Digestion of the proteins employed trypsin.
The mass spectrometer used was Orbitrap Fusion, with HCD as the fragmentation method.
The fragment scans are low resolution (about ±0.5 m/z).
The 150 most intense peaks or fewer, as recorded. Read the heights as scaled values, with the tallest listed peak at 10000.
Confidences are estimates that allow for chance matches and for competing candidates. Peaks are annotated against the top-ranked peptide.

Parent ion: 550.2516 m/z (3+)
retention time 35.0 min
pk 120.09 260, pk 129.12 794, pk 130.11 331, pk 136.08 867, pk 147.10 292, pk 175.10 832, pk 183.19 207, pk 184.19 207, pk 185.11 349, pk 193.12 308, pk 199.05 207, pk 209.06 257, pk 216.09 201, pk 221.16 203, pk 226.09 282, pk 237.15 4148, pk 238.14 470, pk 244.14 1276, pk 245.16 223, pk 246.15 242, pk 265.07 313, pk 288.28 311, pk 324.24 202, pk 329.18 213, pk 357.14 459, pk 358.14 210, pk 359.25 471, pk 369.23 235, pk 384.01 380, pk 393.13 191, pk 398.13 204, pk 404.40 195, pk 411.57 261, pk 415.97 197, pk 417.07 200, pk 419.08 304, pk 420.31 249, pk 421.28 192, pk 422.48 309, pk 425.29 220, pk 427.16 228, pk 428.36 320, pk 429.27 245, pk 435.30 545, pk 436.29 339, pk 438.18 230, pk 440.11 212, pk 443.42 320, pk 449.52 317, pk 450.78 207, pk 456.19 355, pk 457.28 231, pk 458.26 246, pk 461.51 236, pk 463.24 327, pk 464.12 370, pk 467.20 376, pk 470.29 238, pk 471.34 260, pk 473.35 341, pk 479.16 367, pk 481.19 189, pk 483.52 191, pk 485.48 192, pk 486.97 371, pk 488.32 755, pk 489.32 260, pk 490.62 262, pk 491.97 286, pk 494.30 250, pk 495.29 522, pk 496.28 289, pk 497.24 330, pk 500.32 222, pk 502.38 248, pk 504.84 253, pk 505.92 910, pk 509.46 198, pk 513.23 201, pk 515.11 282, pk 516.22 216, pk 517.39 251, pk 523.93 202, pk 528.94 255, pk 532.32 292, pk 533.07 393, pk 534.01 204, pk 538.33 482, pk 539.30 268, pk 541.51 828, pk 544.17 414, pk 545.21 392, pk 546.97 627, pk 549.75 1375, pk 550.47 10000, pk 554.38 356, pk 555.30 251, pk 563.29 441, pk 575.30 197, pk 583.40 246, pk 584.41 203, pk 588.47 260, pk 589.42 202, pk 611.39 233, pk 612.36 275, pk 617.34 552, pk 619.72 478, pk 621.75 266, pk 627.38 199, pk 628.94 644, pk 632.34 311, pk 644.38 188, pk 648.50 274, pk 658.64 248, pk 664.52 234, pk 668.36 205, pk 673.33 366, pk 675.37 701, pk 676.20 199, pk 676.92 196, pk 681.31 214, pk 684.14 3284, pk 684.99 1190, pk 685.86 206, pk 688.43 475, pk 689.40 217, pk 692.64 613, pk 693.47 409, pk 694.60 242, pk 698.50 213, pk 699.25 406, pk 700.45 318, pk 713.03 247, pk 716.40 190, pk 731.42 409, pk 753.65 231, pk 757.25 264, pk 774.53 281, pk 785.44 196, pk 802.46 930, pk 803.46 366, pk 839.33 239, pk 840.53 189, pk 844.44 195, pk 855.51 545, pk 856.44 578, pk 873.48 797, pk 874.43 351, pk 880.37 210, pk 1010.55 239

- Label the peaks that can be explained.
  y1+ = 175.10 | y2+ = 288.28 | y3+ = 359.25 | y4+ = 488.32 | y5+ = 617.34 | y6+ = 688.43 | y7+ = 802.46 | y8+ = 873.48 | y9+ = 1010.55 | y9++ = 505.92 | y10++ = 563.29 | y11++ = 628.94 | b2+ = 265.07 | y8-H2O+ = 855.51 | y8-NH3+ = 856.44 | a2+ = 237.15 | imm Y = 136.08 | y4+ isotope = 489.32 | y6+ isotope = 689.40 | y7+ isotope = 803.46 | y8+ isotope = 874.43

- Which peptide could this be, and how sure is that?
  {"TYQMDHANAEEALR": "confident, 99%"}

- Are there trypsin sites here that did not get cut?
  None present.

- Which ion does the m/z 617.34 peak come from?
  The peak at m/z 617.34 belongs to y5+, i.e. the last 5 residues (EEALR), charge 1+.